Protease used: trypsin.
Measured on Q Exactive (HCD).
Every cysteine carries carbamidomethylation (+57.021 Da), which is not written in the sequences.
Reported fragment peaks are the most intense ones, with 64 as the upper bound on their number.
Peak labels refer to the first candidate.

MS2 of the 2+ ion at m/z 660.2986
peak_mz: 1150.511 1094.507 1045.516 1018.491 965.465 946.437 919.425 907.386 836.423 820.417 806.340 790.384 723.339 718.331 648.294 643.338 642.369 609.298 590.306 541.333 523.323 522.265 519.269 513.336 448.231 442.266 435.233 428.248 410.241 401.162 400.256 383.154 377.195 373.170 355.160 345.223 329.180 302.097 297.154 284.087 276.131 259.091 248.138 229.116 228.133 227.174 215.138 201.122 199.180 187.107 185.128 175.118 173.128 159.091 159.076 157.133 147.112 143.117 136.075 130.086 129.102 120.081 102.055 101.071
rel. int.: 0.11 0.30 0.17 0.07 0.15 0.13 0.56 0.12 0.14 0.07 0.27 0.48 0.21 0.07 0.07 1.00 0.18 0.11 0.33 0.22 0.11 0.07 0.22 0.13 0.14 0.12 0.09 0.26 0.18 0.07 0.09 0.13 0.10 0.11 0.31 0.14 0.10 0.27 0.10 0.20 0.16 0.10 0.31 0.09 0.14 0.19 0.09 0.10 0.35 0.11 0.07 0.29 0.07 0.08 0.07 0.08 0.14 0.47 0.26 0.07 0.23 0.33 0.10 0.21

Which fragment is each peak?
mz,ion
919.425,y9
790.384,y8
590.306,y6
175.118,y1
302.097,b3
519.269,y5
284.087,b3-H2O
448.231,y4
383.154,b4-H2O
373.170,a4
102.055,a1
377.195,y3
401.162,b4
159.076,a2
1018.491,y10

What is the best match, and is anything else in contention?
EGDVEEAAAAAMR 0.99
Likely also present: LLEELNSSPYR/2 at m/z 660.84, with b2 227.174, y3 435.233, y4 522.265, y5 609.298, y6 723.339, y7 836.423, y8 965.465, y9 1094.507